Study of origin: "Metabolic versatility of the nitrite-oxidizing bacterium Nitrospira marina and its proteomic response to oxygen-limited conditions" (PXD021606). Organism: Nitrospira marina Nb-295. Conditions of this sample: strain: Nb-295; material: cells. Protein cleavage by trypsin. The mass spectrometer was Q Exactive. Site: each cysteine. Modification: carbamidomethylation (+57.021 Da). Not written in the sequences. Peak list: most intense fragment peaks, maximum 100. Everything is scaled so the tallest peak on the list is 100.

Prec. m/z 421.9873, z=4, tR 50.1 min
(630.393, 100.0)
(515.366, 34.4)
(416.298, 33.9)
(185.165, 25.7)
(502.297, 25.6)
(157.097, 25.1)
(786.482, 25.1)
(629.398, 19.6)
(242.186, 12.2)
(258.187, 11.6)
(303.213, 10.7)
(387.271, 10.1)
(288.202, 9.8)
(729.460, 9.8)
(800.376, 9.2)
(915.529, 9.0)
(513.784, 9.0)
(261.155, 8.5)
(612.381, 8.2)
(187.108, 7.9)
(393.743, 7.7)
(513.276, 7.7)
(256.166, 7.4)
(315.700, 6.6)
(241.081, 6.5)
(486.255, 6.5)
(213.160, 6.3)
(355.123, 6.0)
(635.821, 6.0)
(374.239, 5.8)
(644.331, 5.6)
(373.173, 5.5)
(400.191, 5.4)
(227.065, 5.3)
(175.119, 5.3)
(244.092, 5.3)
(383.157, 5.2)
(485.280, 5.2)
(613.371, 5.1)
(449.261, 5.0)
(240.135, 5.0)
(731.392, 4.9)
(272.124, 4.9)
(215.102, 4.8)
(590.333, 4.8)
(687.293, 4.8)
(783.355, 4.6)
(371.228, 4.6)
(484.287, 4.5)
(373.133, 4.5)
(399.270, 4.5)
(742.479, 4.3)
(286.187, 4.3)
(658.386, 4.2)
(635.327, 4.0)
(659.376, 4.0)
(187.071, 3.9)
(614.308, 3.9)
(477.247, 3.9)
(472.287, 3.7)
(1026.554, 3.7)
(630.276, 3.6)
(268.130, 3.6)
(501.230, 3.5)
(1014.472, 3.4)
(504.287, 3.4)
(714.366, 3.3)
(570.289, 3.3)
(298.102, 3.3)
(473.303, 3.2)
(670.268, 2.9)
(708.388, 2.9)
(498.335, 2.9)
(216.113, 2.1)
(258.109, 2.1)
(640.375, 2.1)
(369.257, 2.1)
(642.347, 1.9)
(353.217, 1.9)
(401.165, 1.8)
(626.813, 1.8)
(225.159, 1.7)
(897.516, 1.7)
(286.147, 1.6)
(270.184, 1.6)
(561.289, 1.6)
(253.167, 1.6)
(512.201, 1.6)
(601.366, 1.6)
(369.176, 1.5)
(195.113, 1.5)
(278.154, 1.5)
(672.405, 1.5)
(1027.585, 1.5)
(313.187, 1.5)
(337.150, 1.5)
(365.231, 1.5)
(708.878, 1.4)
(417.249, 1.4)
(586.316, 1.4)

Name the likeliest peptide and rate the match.
GVLKEDQEGVDVLRK, 99%

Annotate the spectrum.
303.213  y2
416.298  y3
515.366  y4
258.187  y4^2
630.393  y5
315.700  y5^2
729.460  y6
365.231  y6^2
786.482  y7
393.743  y7^2
915.529  y8
644.331  y11^2
157.097  b2
270.184  b3
642.347  b6
286.187  y2-NH3
399.270  y3-NH3
498.335  y4-NH3
612.381  y5-H2O
613.371  y5-NH3
897.516  y8-H2O
449.261  y8-H2O^2
1026.554  y9-NH3
513.784  y9-NH3^2
635.821  y11-NH3^2
626.813  b12-NH3^2
242.186  a3
185.165  internal VL-CO
187.071  internal EG
187.108  internal VD-CO
213.160  internal VL
215.102  internal VD
244.092  internal DQ
258.109  internal QE
272.124  internal GVD
353.217  internal LKE-H2O
355.123  internal EDQ-H2O
371.228  internal LKE
373.133  internal EDQ
373.173  internal KED
401.165  internal EGVD
484.287  internal DVLR
486.255  internal LKED
501.230  internal KEDQ

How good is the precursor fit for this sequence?
That is an error of +2.7 ppm, since the calculated m/z is 421.9862.

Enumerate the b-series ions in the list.
b2, b3 and b6.

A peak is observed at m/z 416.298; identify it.
At m/z 416.298: y3, corresponding to the last 3 residues (LRK), charge 1+.